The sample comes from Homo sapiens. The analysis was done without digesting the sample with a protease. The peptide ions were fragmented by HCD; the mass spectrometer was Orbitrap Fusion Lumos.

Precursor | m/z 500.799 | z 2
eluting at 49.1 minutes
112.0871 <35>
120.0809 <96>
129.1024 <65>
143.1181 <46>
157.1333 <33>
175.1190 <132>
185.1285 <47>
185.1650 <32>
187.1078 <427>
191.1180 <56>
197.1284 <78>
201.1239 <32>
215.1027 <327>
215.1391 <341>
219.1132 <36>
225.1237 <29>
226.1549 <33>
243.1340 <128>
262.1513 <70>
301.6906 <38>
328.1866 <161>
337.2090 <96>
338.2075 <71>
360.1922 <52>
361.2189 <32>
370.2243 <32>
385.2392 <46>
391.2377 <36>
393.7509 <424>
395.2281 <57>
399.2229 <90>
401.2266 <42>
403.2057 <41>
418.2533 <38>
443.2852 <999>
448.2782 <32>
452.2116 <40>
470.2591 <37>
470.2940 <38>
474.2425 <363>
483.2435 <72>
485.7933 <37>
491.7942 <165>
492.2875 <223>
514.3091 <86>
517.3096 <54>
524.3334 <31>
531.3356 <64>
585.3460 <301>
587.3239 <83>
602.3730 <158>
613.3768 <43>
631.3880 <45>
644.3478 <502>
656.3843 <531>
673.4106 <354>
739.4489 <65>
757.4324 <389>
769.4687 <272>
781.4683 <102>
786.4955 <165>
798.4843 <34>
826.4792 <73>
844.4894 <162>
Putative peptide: DVIAALRSR
Confidence: firm, 99%
Competing matches: none in contention
PTMs: none; Calculated mass: 999.5825 Da; Share of listed intensity explained: 63%; Protein: Kinesin-like protein KIFC3 (KIFC3, Q9BVG8); Position in protein: 706-714; Species: Homo sapiens; Neutral mass: 999.583 Da; Order not fixed by the main ion series: none
Peak assignments: 112.0871 [imm(R-NH3)]; 157.1333 [int IA-CO]; 175.1190 [y_1]; 185.1285 [int IA]; 187.1078 [a_2]; 215.1027 [b_2]; 262.1513 [y_2]; 301.6906 [y_5^2]; 328.1866 [b_3]; 337.2090 [y_6^2]; 361.2189 [b_7-H2O^2]; 370.2243 [b_7^2]; 385.2392 [y_7-NH3^2]; 393.7509 [y_7^2]; 399.2229 [b_4]; 401.2266 [y_3-NH3]; 418.2533 [y_3]; 443.2852 [y_8^2]; 470.2591 [b_5]; 491.7942 [precursor-H2O^2]; 492.2875 [precursor-NH3^2]; 514.3091 [y_4-NH3]; 531.3356 [y_4]; 585.3460 [y_5-NH3]; 602.3730 [y_5]; 656.3843 [y_6-NH3]; 673.4106 [y_6]; 739.4489 [b_7]; 769.4687 [y_7-NH3]; 786.4955 [y_7]; 798.4843 [a_8]; 826.4792 [b_8]